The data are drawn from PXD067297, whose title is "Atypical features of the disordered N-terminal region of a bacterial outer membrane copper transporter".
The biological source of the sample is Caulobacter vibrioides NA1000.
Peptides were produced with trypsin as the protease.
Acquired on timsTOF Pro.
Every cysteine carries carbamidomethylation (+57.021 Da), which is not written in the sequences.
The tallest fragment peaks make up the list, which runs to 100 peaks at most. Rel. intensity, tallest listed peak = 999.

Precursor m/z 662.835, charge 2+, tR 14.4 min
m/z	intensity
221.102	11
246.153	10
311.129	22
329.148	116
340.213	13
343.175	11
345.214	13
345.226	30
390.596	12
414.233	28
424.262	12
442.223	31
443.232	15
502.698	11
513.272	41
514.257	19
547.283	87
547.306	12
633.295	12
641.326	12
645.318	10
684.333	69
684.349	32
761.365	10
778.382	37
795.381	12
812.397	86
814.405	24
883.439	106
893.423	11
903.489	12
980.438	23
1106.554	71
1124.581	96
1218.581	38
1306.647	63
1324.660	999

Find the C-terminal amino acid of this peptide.
Arginine, i.e. R.

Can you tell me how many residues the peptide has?
Peptide length = 12 residues.

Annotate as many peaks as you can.
345.226 [y3], 547.283 [y5], 684.349 [y6], 812.397 [y7], 883.439 [y8], 1124.581 [y10], 329.148 [b3], 442.223 [b4], 513.272 [b5], 641.326 [b6], 778.382 [b7], 980.438 [b9], 443.232 [y4-NH3], 795.381 [y7-NH3], 1106.554 [y10-H2O], 311.129 [b3-H2O], 761.365 [b7-NH3], 414.233 [a4], 1324.660 [precursor]

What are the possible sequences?
AEQLAQHSDLGR, confident, 99%

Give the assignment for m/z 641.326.
The annotation at m/z 641.326 is b6, which stands for the first 6 residues (AEQLAQ), charge 1+.

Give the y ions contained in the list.
y3, y5, y6, y7, y8 and y10.

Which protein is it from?
Toxin RelE3 (relE3, Q9A4F4), residues 40 to 51.

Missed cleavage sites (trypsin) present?
No missed cleavages.